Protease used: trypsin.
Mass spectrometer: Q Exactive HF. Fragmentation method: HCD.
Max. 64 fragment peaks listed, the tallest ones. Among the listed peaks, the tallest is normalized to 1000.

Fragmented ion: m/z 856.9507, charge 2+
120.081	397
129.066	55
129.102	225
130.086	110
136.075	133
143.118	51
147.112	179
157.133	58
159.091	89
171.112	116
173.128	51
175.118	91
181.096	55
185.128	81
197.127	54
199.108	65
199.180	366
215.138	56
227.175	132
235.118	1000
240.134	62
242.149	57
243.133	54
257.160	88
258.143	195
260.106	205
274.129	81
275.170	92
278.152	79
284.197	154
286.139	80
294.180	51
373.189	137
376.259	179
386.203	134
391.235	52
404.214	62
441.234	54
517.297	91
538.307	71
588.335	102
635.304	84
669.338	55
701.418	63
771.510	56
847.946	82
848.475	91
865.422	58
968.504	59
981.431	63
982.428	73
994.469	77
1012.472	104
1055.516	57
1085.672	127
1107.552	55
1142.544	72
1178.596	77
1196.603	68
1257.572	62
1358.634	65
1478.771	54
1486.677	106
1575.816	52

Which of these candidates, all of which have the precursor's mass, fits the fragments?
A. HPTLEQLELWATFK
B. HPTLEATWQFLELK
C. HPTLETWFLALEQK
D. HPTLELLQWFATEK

(C)

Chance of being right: 99%
Peak annotations:
  120.081 immonium F
  129.102 y1-H2O
  130.086 y1-NH3
  147.112 y1
  157.133 LA-CO internal
  159.091 immonium W
  171.112 PT-CO internal
  181.096 PT-H2O internal
  185.128 LA internal
  197.127 TL-H2O internal
  199.108 PT internal
  215.138 TL internal
  235.118 b2
  243.133 LE internal
  257.160 y2-H2O
  258.143 y2-NH3
  275.170 y2
  386.203 y3-H2O
  404.214 y3
  441.234 PTLE internal
  517.297 y4
  588.335 y5
  701.418 y6
  847.946 parent-H2O^2
  848.475 y7
  865.422 b7
  994.469 b8-H2O
  1012.472 b8
  1107.552 b9-H2O
  1178.596 b10-H2O
  1196.603 b10
  1478.771 y12
  1575.816 y13